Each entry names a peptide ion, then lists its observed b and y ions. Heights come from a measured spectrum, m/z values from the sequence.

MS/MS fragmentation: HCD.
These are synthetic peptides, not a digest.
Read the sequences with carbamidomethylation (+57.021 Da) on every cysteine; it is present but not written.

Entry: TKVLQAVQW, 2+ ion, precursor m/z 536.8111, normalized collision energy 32
'205.097' '999' [y1]
'641.398' '957' [b6]
'740.466' '820' [b7]
'333.156' '515' [y2]
'868.525' '421' [b8]
'230.150' '284' [b2]
'329.218' '284' [b3]
'442.302' '273' [b4]
'570.361' '242' [b5]
'321.203' '116' [b6(2+)]
'631.320' '63' [y5]
'370.737' '53' [b7(2+)]

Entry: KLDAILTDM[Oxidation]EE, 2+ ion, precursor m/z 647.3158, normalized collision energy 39
'148.060' '999' [y1]
'541.334' '967' [b5]
'870.493' '467' [b8]
'654.419' '419' [b6]
'357.213' '403' [b3]
'428.250' '338' [b4]
'424.138' '226' [y3]
'242.186' '145' [b2]
'755.466' '97' [b7]
'1017.529' '64' [b9]
'539.165' '48' [y4]
'640.213' '48' [y5]
'753.297' '32' [y6]
'327.713' '16' [b6(2+)]

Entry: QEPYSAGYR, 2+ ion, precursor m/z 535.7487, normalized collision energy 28
'813.389' '999' [y7]
'407.198' '709' [y7(2+)]
'553.273' '330' [y5]
'258.108' '230' [b2]
'716.336' '140' [y6]
'466.241' '130' [y4]
'395.204' '120' [y3]
'175.119' '30' [y1]
'338.182' '10' [y2]
'942.432' '10' [y8]

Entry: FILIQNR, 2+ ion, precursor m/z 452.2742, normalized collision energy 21
'643.389' '999' [y5]
'261.160' '390' [b2]
'530.305' '260' [y4]
'417.220' '160' [y3]
'374.244' '100' [b3]
'322.198' '80' [y5(2+)]
'756.473' '30' [y6]
'289.162' '20' [y2]
'378.740' '20' [y6(2+)]
'487.328' '20' [b4]

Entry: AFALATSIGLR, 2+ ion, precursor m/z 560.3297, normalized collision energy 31
'717.425' '999' [y7]
'290.150' '839' [b3]
'219.113' '789' [b2]
'646.388' '659' [y6]
'901.547' '569' [y9]
'830.509' '460' [y8]
'545.341' '220' [y5]
'345.224' '110' [y3]
'403.234' '110' [b4]
'175.119' '100' [y1]
'458.309' '80' [y4]
'474.271' '40' [b5]
'288.203' '20' [y2]
'415.758' '10' [y8(2+)]
'451.277' '10' [y9(2+)]